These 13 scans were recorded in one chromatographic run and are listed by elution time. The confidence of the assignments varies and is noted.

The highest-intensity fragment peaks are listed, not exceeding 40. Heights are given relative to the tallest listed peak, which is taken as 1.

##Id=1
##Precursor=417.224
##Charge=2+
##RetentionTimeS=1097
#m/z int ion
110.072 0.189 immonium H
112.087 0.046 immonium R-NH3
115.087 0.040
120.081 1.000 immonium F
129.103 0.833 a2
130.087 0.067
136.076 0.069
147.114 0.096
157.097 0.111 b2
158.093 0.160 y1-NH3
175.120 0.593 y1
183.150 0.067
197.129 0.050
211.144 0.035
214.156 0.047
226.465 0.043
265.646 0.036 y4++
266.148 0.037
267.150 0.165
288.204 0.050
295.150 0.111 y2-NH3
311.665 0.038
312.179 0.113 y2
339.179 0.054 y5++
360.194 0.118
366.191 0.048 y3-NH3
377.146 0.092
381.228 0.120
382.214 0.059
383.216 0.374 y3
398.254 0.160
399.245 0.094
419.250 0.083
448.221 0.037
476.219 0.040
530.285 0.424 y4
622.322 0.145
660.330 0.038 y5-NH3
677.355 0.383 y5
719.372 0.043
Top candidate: GVFFAHR (95%)
Elemental formula: C40H56N12O8 | Matched intensity: 72% | Bonds covered: 5 of 6 | Order not shown by the fragments: G1-V2

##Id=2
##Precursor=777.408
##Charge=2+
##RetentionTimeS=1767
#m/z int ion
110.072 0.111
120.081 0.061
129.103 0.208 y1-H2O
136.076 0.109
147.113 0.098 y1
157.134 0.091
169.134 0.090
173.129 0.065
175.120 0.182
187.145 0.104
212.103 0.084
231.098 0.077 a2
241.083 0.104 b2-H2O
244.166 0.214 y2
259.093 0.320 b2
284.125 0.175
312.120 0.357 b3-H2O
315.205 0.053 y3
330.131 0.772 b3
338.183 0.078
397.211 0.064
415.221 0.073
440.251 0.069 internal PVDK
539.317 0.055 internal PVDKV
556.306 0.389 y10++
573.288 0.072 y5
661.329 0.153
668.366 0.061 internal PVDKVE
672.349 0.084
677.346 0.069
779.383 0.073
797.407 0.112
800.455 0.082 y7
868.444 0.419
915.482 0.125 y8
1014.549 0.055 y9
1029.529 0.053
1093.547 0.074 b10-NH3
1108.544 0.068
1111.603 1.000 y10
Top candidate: EEAIPVDKVEEAPK (99%)
Elemental formula: C68H112N16O25 | Matched intensity: 64% | Bonds covered: 10 of 13 | Order not shown by the fragments: K8-V9

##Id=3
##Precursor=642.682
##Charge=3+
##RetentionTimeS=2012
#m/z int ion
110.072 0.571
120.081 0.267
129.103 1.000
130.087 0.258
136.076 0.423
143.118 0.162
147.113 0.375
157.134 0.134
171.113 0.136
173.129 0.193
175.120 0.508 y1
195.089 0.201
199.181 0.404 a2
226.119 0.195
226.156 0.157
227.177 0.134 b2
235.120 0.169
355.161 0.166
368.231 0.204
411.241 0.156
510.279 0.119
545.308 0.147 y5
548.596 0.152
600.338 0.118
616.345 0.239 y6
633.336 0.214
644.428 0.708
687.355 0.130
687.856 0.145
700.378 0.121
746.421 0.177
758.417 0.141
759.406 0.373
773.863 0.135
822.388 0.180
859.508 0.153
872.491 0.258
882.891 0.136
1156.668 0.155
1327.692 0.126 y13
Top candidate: LLEDKPGQQSTIAGIEAR (90%)
Elemental formula: C82H140N24O29 | Matched intensity: 16% | Bonds covered: 5 of 17 | Order not shown by the fragments: E3-K5, P6-I12, G14-A17

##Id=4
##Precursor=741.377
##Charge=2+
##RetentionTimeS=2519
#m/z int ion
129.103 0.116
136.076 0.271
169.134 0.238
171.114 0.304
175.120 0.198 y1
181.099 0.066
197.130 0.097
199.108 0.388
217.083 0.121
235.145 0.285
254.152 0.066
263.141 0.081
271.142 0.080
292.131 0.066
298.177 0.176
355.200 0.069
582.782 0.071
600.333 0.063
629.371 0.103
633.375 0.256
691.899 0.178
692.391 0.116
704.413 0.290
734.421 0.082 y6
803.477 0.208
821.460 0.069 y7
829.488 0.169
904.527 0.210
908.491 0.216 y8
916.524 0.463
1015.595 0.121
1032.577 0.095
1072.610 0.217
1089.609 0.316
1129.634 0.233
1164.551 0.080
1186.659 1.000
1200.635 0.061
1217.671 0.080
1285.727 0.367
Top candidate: MTNNLSSPTIFTR (90%)
Elemental formula: C63H104N18O21S | Matched intensity: 7% | Bonds covered: 4 of 12 | Order not shown by the fragments: M1-L5, P8-T12
Looks chimeric with: VYQGQTVAPITFR, 2+, precursor 740.40. Ions: 263.14 b2, 633.38 y5, 704.41 y6, 803.48 y7, 904.53 y8, 1032.58 y9, 1089.61 y10, 1217.67 y11

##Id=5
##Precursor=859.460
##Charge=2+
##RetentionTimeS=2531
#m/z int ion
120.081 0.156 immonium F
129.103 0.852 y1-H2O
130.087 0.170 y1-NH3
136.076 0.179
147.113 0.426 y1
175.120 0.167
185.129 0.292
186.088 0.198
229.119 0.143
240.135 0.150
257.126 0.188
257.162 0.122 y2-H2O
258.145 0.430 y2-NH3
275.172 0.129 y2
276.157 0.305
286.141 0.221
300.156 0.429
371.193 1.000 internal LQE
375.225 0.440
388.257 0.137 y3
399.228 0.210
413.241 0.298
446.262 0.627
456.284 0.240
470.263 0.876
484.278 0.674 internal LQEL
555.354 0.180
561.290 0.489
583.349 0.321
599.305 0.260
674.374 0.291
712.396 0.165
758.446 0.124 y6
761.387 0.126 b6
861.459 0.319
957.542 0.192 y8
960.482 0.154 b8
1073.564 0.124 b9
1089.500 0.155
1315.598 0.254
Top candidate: KLDEFQAQLQELQK (90%)
Elemental formula: C76H124N20O25 | Matched intensity: 39% | Bonds covered: 6 of 13 | Order not shown by the fragments: K1-Q6, A7-Q8, Q10-E11

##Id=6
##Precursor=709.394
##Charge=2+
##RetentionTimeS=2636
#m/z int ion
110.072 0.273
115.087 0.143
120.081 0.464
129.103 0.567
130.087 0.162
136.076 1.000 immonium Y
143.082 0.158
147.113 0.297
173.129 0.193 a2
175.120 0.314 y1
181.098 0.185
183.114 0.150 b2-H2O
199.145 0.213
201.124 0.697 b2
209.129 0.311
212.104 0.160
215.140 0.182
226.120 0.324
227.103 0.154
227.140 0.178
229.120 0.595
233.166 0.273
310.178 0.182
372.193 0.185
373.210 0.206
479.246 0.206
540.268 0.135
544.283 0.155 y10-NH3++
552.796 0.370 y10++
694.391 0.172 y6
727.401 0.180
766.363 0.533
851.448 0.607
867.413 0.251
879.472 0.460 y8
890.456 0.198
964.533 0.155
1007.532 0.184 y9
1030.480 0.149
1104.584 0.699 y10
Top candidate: LSIPQNASYGIVR (99%)
Elemental formula: C63H104N18O19 | Matched intensity: 37% | Bonds covered: 6 of 12 | Order not shown by the fragments: L1-S2, N6-A7, S8-V12

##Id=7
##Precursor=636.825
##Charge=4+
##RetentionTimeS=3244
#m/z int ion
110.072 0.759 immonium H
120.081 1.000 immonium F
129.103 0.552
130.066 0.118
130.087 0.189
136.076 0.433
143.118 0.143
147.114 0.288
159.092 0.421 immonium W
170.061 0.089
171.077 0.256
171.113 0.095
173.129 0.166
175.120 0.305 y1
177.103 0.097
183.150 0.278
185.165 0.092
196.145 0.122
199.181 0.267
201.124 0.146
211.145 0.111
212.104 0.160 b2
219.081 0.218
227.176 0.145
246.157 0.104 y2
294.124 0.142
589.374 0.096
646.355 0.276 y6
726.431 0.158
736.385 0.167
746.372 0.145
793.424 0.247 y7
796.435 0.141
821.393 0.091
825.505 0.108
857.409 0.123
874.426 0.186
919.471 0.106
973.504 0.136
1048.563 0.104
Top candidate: NPWPNVDAHSGVLLNHFGLTEAR (60%); none of these (40%)

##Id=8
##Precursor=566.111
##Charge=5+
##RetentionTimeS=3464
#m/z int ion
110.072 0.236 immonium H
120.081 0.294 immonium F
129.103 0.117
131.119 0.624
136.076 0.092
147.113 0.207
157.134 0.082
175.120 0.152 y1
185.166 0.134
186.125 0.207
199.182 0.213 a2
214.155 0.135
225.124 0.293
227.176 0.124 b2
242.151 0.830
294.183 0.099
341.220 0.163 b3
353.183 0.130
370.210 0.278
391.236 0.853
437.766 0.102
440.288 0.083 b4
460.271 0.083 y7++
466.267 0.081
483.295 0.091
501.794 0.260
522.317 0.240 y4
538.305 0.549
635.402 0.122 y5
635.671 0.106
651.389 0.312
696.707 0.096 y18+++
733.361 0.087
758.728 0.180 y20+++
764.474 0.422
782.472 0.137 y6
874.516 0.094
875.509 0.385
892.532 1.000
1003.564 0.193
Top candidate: IINVIGEAIDERGPITTDHFLPIHR (90%)
Elemental formula: C127H204N36O37 | Matched intensity: 21% | Bonds covered: 10 of 24 | Order not shown by the fragments: G6-E7, A8-D18, P22-H24

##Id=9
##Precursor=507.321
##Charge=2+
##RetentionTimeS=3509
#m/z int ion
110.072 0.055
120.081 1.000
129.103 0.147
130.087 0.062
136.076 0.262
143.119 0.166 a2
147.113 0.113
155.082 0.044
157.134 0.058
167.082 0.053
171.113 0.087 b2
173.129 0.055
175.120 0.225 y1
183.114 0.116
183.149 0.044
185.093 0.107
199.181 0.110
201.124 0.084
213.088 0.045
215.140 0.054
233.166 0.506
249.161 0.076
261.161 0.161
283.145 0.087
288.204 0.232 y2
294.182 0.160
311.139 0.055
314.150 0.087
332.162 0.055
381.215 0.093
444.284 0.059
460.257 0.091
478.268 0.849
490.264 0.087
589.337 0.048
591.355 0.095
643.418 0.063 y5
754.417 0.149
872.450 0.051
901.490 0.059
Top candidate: LGTVLELLR (90%)
Elemental formula: C46H84N12O13 | Matched intensity: 13% | Bonds covered: 4 of 8 | Order not shown by the fragments: L1-G2, T3-V4, L5-L7

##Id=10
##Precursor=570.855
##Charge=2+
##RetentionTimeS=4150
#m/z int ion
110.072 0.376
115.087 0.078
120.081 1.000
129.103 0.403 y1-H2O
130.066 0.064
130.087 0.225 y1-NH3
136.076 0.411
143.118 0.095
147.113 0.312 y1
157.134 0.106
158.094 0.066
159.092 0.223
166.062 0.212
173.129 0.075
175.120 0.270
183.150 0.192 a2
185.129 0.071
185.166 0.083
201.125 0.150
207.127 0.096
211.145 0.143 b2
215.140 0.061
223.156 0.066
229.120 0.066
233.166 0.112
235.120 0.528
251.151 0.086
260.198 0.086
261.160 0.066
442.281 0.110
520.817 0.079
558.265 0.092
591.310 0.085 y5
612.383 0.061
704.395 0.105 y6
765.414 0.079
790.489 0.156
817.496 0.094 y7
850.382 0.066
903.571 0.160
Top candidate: LPLLLLEAMK (99%)
Elemental formula: C54H97N11O13S | Matched intensity: 23% | Bonds covered: 5 of 9 | Order not shown by the fragments: L1-P2, L6-M9

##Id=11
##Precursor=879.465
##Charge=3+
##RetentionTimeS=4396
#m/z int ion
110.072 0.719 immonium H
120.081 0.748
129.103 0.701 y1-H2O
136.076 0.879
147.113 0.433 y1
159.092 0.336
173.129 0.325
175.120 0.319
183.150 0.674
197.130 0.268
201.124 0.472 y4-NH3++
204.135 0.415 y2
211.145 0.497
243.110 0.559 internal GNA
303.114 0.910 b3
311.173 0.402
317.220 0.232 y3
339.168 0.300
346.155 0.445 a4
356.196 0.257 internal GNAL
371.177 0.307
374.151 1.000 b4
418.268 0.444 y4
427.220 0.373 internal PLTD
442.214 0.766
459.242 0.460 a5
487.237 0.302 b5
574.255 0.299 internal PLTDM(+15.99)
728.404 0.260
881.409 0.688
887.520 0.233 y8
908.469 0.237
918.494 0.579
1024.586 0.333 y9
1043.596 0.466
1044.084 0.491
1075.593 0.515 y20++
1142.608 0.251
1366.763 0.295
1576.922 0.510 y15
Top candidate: MGNALPLTDM(+15.99)PLGTAIHNIEITLGK (90%)
Elemental formula: C115H194N30O36S2 | Matched intensity: 51% | Bonds covered: 10 of 24 | Order not shown by the fragments: M1-N3, P6-M10, P11-I16, N18-I21

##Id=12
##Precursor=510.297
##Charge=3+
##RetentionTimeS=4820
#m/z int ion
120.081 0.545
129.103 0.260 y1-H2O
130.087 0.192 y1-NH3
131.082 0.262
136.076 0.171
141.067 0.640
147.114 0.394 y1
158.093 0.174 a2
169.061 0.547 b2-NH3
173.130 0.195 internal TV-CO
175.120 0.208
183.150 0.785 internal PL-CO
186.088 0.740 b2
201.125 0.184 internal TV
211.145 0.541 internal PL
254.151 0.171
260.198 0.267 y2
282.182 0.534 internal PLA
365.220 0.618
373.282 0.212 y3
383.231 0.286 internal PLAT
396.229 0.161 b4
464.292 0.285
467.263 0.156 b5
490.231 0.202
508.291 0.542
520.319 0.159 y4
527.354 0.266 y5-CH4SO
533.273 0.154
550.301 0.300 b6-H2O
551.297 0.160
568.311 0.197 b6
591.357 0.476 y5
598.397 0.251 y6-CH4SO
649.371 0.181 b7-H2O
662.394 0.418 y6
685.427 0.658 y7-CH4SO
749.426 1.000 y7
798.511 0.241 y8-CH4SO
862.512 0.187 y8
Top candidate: ANPLATVLSAAM(+15.99)LLK (99%)
Elemental formula: C68H121N17O20S | Matched intensity: 72% | Bonds covered: 12 of 14 | Order not shown by the fragments: A1-N2, P3-L4

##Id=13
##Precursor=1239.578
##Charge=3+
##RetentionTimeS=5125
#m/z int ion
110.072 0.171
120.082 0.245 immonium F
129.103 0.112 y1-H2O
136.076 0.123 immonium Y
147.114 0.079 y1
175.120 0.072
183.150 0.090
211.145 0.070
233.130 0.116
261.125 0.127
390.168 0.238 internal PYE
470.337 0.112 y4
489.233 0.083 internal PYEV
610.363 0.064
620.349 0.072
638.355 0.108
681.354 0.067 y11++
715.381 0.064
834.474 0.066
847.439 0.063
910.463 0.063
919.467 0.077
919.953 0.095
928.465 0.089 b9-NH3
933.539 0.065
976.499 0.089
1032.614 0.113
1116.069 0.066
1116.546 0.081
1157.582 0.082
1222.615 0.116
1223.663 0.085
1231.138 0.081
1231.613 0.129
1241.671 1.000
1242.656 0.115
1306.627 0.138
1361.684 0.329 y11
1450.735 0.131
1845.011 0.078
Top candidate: ELLNYVGGVEEDMVDGFPYEVPEEYQNMPLLK (60%); none of these (40%)

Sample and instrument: For digestion, trypsin was used. Fragmentation: HCD.